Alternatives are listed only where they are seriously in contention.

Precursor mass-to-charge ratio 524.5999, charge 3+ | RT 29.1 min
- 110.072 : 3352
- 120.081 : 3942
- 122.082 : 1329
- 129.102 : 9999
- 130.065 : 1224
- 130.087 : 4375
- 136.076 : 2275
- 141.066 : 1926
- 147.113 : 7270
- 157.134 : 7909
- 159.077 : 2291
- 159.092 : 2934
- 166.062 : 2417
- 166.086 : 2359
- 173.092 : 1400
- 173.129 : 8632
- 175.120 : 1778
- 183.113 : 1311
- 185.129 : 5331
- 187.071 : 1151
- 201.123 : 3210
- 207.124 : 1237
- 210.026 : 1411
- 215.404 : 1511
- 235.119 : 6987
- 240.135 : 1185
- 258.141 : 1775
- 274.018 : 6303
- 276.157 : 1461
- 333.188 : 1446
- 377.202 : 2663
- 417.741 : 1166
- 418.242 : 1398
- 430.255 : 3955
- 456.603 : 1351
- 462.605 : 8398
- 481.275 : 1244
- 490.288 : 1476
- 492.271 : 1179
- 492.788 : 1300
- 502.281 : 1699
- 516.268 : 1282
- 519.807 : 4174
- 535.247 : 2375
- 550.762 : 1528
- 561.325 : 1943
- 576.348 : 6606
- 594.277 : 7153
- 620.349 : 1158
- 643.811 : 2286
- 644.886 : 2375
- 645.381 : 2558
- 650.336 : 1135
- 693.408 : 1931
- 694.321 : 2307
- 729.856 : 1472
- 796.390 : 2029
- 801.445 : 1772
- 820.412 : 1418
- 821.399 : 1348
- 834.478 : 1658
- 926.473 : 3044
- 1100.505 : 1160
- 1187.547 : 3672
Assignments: {"110.07": "H immonium", "129.10": "y1-H2O", "130.09": "y1-NH3", "147.11": "y1", "157.13": "a2", "185.13": "b2", "276.16": "y2", "377.20": "y3", "490.29": "y4", "550.76": "y9^2", "561.33": "y5", "594.28": "y10^2", "643.81": "y11^2", "729.86": "y13^2", "926.47": "y8", "1100.51": "y9", "1187.55": "y10"}
Matches:
1. IATVSC(pam)NNHALTEK (prob. 90%)
Elemental formula: C65H110N20O23S
Theoretical neutral mass: 1570.7773 Da
Cleavages seen: 11 of 13
Protein match: PhoD-like phosphatase metallophosphatase domain-containing protein (Esi_0166_0065, D7FMC9)
Observed mass: 1570.778 Da

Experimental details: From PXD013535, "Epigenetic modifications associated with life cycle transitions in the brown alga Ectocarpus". organism=Ectocarpus siliculosus. Recorded for this sample: strain: Ec32; material: histones from isolated nuclei; extract: acid-extracted histones, SDS-PAGE gel band, protease digest. Digestion enzyme: trypsin. The peptide ions were fragmented by HCD; the mass spectrometer was Q Exactive HF-X.